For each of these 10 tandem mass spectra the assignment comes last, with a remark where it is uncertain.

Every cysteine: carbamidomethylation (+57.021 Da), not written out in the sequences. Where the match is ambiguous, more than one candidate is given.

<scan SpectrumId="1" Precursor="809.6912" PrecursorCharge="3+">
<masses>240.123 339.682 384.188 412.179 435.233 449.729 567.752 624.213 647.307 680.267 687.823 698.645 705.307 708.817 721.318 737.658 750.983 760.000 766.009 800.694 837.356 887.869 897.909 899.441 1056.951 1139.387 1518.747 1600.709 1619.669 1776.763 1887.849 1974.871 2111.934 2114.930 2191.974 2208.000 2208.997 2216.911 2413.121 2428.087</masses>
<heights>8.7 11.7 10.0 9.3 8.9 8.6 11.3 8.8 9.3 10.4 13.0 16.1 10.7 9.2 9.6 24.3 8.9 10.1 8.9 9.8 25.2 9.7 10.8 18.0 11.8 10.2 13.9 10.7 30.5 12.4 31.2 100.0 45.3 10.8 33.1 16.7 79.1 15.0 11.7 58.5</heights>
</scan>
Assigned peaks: 339.682 y5²⁺, 837.356 y13²⁺, 887.869 y14²⁺ +T, 1887.849 y15 +L, 1974.871 y16 +S, 2111.934 y17 +H, 2208.997 y18 +P, 766.009 y19³⁺ +S, 2191.974 y18-NH3, 435.233 internal PHSL
Likeliest peptide: MSPHSLTCVTSSCWDRPYSR
Chance of being right: 90%
Competing matches: n/a
Bond coverage: 8 of 19
Protein's organism: Mus musculus

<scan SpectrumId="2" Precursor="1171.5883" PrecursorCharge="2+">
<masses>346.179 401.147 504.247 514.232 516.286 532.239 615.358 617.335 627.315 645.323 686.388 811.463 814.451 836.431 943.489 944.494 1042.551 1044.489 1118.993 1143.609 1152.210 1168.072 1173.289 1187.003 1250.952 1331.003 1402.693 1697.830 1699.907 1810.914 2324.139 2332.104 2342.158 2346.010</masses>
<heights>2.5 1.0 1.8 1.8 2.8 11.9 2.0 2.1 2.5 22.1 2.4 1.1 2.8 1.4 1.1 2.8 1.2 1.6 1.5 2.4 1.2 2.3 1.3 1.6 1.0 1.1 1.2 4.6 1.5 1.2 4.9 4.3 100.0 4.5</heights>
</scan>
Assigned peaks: 346.179 y3 +GNR, 516.286 y5 +GL, 615.358 y6 +V, 686.388 y7 +A, 814.451 y8 +Q, 943.489 y9 +E, 1042.551 y10 +V, 1143.609 y11 +T, 1697.830 y16, 1810.914 y17 +I, 532.239 b5, 645.323 b6 +I, 514.232 b5-H2O, 627.315 b6-H2O, 504.247 a5, 2342.158 parent
Likeliest peptide: IASMEIPNDDITVEQAVGLGNR
Chance of being right: 90%
Competing matches: n/a
Bond coverage: 10 of 21
Protein's organism: Mus musculus

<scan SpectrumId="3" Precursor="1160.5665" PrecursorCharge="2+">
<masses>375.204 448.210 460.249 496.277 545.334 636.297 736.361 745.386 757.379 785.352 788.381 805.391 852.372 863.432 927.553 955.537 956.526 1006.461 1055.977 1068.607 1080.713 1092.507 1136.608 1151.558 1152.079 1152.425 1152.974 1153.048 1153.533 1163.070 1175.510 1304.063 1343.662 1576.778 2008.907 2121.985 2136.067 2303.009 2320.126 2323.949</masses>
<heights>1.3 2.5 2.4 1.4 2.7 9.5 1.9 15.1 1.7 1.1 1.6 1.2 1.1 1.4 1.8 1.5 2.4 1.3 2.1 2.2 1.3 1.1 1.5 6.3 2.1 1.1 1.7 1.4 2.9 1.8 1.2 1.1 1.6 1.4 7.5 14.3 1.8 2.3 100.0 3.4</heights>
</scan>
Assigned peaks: 448.210 y4, 636.297 y6 +ST, 863.432 y8 +QV, 1092.507 y10 +DN, 788.381 y14²⁺, 2008.907 y19, 2121.985 y20 +I, 745.386 b8, 955.537 b10 +PL, 1068.607 b11 +I, 1343.662 b13 +CD, 1151.558 parent-H2O²⁺, 2320.126 parent, 375.204 internal IGGF
Likeliest peptide: VVIGGFGDPLICDNQVSTGDTR
Chance of being right: 90%
Competing matches: n/a
Bond coverage: 10 of 21
Protein's organism: Mus musculus

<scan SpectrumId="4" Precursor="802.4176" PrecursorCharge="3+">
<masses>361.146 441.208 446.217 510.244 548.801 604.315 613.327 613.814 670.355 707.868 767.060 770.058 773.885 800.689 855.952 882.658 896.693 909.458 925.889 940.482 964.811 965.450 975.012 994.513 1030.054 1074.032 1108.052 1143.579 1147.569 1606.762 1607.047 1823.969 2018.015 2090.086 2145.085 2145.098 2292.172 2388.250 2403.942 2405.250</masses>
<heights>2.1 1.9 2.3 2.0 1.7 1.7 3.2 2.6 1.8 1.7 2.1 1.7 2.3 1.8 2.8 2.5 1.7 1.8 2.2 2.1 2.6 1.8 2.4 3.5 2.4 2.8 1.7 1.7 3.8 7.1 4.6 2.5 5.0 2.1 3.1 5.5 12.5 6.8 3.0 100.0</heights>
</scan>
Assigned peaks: 940.482 y9, 548.801 y10²⁺ +R, 613.327 y11²⁺ +E, 855.952 y15²⁺, 1823.969 y16 +I, 2145.098 y19 +SAY, 2292.172 y20 +F, 604.315 y11-H2O²⁺, 2405.250 parent
Likeliest peptide: IFSAYIKEVEERPAPTPWGSK
Chance of being right: 90%
Competing matches: n/a
Bond coverage: 7 of 20

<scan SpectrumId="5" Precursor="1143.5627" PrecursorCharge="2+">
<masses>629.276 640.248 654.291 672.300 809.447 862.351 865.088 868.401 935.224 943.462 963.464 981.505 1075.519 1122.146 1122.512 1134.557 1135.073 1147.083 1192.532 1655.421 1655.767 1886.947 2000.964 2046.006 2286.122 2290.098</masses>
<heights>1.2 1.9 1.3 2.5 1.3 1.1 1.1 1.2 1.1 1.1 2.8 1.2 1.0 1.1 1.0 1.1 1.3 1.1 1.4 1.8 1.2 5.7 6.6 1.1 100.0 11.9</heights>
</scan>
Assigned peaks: 640.248 y5, 963.464 y8 +PIL, 1192.532 y10 +ND, 2000.964 y18, 672.300 b6, 981.505 b9 +PVL, 654.291 b6-H2O, 1134.557 parent-H2O²⁺, 2286.122 parent
Likeliest peptide: WVDPSSPVLLNDPILCDM[Oxidation]AK
Chance of being right: 90%
Competing matches: n/a
Bond coverage: 6 of 19
Protein's organism: Mus musculus

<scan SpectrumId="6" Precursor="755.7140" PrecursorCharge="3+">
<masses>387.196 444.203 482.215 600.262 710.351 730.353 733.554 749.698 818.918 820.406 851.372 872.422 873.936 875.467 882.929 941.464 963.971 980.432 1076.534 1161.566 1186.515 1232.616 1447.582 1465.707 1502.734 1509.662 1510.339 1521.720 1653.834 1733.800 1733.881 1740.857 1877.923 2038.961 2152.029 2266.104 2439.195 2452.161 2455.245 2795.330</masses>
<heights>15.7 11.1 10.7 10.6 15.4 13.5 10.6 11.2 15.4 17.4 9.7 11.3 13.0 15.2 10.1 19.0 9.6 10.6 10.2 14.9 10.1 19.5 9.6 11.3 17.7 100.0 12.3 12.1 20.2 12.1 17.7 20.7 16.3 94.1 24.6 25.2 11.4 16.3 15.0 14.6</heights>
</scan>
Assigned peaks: 820.406 y6, 980.432 y7 +C, 818.918 y13²⁺, 2038.961 y16 +CNQ, 2152.029 y17 +I, 1076.534 y17²⁺, 873.936 y14-H2O²⁺, 749.698 parent-H2O³⁺
Likeliest peptide: IICNQPVKKGFCSFTFYR
Chance of being right: 90%
Competing matches: n/a
Bond coverage: 5 of 17
Protein's organism: Mus musculus

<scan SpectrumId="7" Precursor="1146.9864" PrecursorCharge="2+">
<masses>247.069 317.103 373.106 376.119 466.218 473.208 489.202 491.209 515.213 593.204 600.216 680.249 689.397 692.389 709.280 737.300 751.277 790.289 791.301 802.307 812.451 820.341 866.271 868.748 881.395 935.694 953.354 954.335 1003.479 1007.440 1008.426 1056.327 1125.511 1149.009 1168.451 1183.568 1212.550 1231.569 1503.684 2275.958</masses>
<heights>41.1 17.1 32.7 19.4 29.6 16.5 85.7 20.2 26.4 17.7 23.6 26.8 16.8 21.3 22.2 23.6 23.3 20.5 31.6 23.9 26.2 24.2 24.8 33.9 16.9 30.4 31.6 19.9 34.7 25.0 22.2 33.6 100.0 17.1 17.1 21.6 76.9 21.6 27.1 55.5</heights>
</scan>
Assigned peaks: 881.395 y8, 1125.511 y10 +PF, 1212.550 y11 +S, 1503.684 y13 +YQ, 376.119 b3 +DME, 489.202 b4 +L, 790.289 b7 +ADD, 953.354 b8 +Y, 1168.451 b10 +QS, 709.280 internal PFDFDS
Likeliest peptide: DMELADDYQSPFDFDSGVNK
Chance of being right: 90%
Competing matches: n/a
Bond coverage: 7 of 19
Protein's organism: Mus musculus

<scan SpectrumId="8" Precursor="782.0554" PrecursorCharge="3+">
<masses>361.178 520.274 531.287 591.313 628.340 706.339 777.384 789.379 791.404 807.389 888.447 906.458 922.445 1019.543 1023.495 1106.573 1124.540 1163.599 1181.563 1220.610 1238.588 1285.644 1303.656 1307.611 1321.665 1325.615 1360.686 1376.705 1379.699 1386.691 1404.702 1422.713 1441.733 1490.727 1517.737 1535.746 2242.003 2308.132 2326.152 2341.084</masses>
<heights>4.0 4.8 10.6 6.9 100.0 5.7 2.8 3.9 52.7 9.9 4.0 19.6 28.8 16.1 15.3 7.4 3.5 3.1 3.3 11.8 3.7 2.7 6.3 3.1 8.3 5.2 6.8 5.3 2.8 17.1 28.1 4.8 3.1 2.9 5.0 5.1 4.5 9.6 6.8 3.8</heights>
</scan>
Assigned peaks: 791.404 y6, 922.445 y7 +M, 1023.495 y8 +T, 1321.665 b11, 1422.713 b12 +T, 777.384 b13²⁺ +M, 1019.543 b8-NH3, 1303.656 b11-H2O, 1404.702 b12-H2O, 1535.746 b13-H2O
Likeliest peptide: KYVMSWIKPGMTMIEICEK
Chance of being right: 60%
Competing matches: n/a

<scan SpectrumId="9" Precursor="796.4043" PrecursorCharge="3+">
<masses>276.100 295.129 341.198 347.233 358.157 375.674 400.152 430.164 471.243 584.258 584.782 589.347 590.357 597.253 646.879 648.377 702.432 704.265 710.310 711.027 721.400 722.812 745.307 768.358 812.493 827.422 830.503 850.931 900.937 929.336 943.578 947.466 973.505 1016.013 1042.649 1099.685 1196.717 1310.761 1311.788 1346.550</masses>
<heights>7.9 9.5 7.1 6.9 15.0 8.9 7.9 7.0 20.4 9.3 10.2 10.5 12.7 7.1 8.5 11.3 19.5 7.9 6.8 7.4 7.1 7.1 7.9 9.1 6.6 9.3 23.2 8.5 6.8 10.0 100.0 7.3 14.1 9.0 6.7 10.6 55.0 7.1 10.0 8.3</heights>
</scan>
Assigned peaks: 347.233 y3 +SLK, 589.347 y5 +LE, 702.432 y6 +L, 830.503 y7 +Q, 943.578 y8 +L, 1042.649 y9 +V, 1099.685 y10 +G, 1196.717 y11 +P, 1310.761 y13 +GG, 721.400 y14²⁺ +M, 358.157 b3 +ELD, 471.243 b4 +L, 812.493 y7-H2O, 590.357 y11-NH3²⁺, 646.879 y13-H2O²⁺, 768.358 b7-H2O
Likeliest peptide: ELDLSNNCMGGPGVLQLLESLK
Chance of being right: 99%
Competing matches: n/a
Bond coverage: 12 of 21
Protein's organism: Mus musculus

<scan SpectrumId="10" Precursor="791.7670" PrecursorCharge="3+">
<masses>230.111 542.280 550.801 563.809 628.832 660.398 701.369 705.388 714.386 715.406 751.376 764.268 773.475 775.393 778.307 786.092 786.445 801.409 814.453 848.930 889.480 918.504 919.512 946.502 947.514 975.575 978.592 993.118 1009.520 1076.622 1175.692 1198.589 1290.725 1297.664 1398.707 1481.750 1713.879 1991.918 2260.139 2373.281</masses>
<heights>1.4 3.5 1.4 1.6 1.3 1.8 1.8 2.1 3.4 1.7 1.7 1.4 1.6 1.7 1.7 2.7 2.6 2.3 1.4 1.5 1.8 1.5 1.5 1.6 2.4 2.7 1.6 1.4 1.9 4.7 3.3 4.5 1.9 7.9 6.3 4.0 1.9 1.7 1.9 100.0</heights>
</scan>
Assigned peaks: 660.398 y6, 773.475 y7 +L, 975.575 y9 +TT, 1076.622 y10 +T, 1175.692 y11 +V, 1290.725 y12 +D, 714.386 y13²⁺ +H, 814.453 y15²⁺ +TV, 946.502 b9, 542.280 b10²⁺ +H, 1198.589 b11 +D, 1297.664 b12 +V, 1398.707 b13 +T, 1713.879 b16 +TTL, 705.388 y13-H2O²⁺, 919.512 y18-NH3²⁺, 1481.750 b14-H2O, 848.930 b16-NH3²⁺, 918.504 a9, 786.092 parent-NH3³⁺, 2373.281 parent
Likeliest peptide: RYQAGGLTVHDVTTTLTSLLAR
Chance of being right: 90%
Competing matches: n/a
Bond coverage: 8 of 21
Protein's organism: Mus musculus

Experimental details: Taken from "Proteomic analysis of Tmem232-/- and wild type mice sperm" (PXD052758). Organism(s): Mus musculus. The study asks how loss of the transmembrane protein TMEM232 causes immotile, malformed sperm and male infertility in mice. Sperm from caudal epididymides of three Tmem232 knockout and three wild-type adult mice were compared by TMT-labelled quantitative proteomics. Digestion enzyme: trypsin. Mass spectrometer: timsTOF Pro. Note that fragments of known charge are reported as if singly charged.